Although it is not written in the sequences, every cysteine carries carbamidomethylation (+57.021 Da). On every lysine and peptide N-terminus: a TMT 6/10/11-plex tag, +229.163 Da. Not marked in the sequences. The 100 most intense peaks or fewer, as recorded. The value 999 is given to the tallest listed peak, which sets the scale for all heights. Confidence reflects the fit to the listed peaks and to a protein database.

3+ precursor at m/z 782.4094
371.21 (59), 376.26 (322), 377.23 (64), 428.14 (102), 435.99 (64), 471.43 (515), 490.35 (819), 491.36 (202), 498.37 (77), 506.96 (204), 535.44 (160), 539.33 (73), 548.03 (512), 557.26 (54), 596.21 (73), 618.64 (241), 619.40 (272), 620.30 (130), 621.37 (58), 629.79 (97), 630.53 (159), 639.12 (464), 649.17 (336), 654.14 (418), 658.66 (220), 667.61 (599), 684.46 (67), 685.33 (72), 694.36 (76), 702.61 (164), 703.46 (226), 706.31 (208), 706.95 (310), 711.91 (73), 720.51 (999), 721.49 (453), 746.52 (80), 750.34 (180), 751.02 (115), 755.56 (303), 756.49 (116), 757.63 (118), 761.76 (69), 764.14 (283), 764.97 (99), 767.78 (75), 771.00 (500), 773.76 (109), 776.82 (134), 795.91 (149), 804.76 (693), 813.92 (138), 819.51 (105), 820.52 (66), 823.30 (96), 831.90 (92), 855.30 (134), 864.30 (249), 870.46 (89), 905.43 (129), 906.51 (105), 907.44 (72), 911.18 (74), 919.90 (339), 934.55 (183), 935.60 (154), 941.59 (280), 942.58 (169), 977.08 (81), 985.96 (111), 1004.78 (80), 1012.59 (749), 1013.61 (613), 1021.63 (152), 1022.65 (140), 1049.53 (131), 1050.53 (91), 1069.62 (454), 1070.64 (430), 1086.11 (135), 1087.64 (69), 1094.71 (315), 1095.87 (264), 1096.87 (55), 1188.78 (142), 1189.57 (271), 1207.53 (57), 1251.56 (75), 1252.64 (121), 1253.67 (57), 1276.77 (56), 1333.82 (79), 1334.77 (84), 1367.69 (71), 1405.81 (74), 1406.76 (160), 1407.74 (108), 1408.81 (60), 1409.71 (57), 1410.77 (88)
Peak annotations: y_1 376.26; y_2 490.35; y_3 619.40; y_5 819.51; y_6 906.51; y_7 1021.63; y_10 1276.77; y_10^2 639.12; y_11 1333.82; y_11^2 667.61; b_7 870.46; b_8 941.59; b_8^2 471.43; b_9 1012.59; b_10 1069.62; b_10^2 535.44; b_15^2 764.14; b_17^2 864.30; b_13-H2O^2 654.14; y_4 or b_14^2 720.51; y_1+i 377.23; y_2+i 491.36; y_3+i 620.30; y_5+i 820.52; y_6+i 907.44; b_8+i 942.58; b_9+i 1013.61
Peptide matches:
1. VGANGQNAAGPSADSVTENK - secure
Modified residues: only the fixed ones
Calculated mass: 2344.2025 Da
Precursor error: +1.7 ppm
Intensity explained: 43%
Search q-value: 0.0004
From protein: Roquin-2 (RC3H2, Q9HBD1)
Species: Homo sapiens
Precursor neutral mass: 2344.206 Da
Residues whose order the peaks leave open: V1-N7, P11-A13, V16-T17

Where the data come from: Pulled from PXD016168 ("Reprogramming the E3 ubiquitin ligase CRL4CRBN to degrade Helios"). Sample source (organism): Homo sapiens. Conditions of this sample: run type: fraction series; strain: Jurkat; material: cells; health: T-cell acute lymphoblastic leukemia cell line; time: 4 hours; tmt channels: vehicle (DMSO) x3, ALV1 1 µM, ALV2 1 µM; fraction: 15. Digestion protease: trypsin. Mass spectrometer Orbitrap Fusion Lumos, fragmentation CID. Fragments were measured at unit resolution, so match them within 0.5 m/z.